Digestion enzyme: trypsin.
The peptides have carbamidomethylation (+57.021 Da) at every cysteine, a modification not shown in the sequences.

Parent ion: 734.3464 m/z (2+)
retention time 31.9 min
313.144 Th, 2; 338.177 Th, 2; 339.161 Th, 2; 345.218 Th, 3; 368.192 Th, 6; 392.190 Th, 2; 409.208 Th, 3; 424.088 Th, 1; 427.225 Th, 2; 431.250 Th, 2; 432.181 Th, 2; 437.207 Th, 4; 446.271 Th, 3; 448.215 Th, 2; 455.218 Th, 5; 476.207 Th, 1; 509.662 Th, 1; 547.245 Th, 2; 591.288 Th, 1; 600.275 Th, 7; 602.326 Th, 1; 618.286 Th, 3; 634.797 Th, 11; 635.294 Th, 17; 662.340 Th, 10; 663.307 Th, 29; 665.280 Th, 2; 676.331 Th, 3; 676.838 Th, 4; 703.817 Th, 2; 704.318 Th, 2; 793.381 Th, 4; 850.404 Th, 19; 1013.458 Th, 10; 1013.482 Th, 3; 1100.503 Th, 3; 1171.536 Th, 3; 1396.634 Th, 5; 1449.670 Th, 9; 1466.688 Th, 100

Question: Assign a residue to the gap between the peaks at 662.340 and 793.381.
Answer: A difference of 131.041 is observed; it matches methionine (M), residue mass 131.040.

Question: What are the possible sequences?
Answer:
1. AAGPASYGMTDTLGR	99%

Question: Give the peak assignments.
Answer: 663.307: y13++, 850.404: y8, 635.294: y12++ iso1, 634.797: y12++, 662.340: y6, 600.275: b7-H2O, 368.192: b5, 1396.634: y14, 455.218: b6, 437.207: b6-H2O, 793.381: y7, 1013.482: y9, 1171.536: y11, 618.286: b7, 1100.503: y10, 446.271: y4, 345.218: y3, 427.225: a6

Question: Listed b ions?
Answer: b5, b6 and b7.

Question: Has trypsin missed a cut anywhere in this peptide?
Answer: No missed sites.